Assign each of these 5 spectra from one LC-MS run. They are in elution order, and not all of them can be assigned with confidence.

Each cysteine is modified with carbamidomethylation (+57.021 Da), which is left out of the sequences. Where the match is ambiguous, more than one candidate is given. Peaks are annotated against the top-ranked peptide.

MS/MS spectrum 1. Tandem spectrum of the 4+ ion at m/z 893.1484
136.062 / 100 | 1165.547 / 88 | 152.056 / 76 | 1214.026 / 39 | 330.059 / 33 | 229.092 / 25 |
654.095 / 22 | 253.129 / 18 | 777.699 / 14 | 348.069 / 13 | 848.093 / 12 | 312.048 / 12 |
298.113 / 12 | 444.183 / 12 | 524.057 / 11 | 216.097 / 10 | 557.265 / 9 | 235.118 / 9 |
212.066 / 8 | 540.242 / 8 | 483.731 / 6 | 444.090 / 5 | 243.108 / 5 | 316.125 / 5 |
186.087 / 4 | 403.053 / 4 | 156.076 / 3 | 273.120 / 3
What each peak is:
y1 +H 156.08
y2 +P 253.13
b2 +NN 229.09
b3 +S 316.13
b4 +Q 444.18
b5 +I 557.27
y2-H2O 235.12
y10-H3PO4 2+ 483.73
y24-H3PO4 2+ 1165.55
b2-NH3 212.07
b3-H2O 298.11
b5-NH3 540.24
ASG internal 216.10
SGQ internal 273.12
Hits:
- NNSQIASGQNQPQAAAGSHQLSMGQPHNAAGPS[Phospho]PH, 0.60
Observed mass: 3568.564 Da

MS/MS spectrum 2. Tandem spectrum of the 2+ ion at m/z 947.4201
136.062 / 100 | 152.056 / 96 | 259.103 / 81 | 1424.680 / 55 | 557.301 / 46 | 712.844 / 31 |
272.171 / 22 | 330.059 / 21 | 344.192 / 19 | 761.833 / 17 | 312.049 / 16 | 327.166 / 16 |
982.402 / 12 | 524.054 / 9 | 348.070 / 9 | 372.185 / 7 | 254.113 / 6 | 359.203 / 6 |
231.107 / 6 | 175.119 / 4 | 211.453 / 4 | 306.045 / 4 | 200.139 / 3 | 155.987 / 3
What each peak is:
y1 +R 175.12
y2 +P 272.17
y3 +S 359.20
y5 +PT 557.30
y10 982.40
y16 2+ 761.83
b3 +SGN 259.10
b4 +I 372.19
y16-H3PO4 1424.68
y16-H3PO4 2+ 712.84
a3 231.11
a4 344.19
Hits:
- SGNIPSSPTASGGGS[Phospho]PTSPR, 0.80
- SGNIPSSPTAS[Phospho]GGGSPTSPR, 0.10
Positional isomers that this scan does not fully resolve.
Observed mass: 1892.826 Da

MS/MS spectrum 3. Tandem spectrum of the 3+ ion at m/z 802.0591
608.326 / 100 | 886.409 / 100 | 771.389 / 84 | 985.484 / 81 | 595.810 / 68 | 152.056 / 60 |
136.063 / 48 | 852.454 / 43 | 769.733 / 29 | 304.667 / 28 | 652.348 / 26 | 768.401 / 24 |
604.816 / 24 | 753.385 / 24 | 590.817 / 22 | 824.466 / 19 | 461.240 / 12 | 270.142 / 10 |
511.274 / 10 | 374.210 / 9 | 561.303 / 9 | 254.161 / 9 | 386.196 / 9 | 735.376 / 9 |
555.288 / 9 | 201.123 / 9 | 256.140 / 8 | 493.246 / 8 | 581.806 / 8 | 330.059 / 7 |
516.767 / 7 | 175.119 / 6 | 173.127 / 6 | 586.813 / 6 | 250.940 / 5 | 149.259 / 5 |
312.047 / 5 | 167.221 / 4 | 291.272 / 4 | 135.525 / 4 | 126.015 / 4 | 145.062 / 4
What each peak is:
y1 +R 175.12
y3 +QA 374.21
y4 +H 511.27
y4 2+ 256.14
y5 +P 608.33
y5 2+ 304.67
y6 +Y 771.39
y6 2+ 386.20
y7 +D 886.41
y8 +V 985.48
y8 2+ 493.25
b2 +PR 254.16
b6 652.35
b7 +T 753.39
b8 +V 852.45
b7-H2O 735.38
b9-H3PO4 2+ 461.24
b11-H3PO4 2+ 561.30
b12-H3PO4 2+ 604.82
b15-H3PO4 2+ 768.40
a8 824.47
TV-CO internal 173.13
TV internal 201.12
Hits:
- PRPTEATVS[Phospho]LSSLVDYPHQAR, 0.85
- PRPTEATVSLS[Phospho]SLVDYPHQAR, 0.10
Positional isomers that this scan does not fully resolve.
Precursor mass error: -1.2 ppm | Observed mass: 2403.155 Da

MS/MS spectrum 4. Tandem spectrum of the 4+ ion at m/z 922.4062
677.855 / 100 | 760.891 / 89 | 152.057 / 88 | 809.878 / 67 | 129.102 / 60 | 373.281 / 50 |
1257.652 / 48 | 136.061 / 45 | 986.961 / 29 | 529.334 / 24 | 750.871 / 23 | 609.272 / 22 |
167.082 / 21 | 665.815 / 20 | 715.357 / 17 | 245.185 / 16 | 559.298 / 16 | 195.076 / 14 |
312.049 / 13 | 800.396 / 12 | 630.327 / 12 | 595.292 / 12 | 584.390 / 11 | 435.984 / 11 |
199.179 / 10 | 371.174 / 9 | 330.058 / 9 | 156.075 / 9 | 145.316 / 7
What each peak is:
y2 +LL 245.19
y3 +K 373.28
b12 2+ 609.27
b13 2+ +L 665.82
b14 2+ +V 715.36
b15 2+ +A 750.87
b16 2+ +V 800.40
b19 2+ +EED 986.96
Hits:
- CGSGPVHISGQHLVAVEEDAES[Phospho]EDEEEEDVKLL, 0.90
Precursor mass error: -0.6 ppm | Observed mass: 3685.596 Da

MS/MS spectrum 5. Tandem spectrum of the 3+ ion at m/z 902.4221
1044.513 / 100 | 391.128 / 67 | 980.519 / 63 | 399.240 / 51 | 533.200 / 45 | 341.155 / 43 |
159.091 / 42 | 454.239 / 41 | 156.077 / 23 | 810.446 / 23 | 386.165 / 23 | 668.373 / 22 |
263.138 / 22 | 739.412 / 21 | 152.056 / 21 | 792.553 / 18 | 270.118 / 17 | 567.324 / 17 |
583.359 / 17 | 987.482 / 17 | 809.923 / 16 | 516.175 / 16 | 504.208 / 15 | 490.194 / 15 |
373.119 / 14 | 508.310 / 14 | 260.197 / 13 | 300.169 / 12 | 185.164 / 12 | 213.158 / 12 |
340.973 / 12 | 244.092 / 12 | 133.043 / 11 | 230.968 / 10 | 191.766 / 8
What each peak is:
y1 +H 156.08
y2 +N 270.12
y3 +A 341.16
y4 +L 454.24
y5 +L 567.32
y6 +T 668.37
y7 +A 739.41
y8 +A 810.45
b2 +VL 213.16
b3 +W 399.24
b5 +LA 583.36
a2 185.16
Imm-C(cam) 133.04
Imm-W 159.09
Hits:
- VLWLADCDVSDSSCSSLAATLLANH, 0.90
Precursor mass error: -1.0 ppm | Observed mass: 2704.244 Da

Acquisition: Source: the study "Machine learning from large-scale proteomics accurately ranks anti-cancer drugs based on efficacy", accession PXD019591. Sampled organism(s): Homo sapiens. The sample: material: cancer cell line. The digesting enzyme was trypsin. Measurements were performed with Q Exactive Plus as the instrument.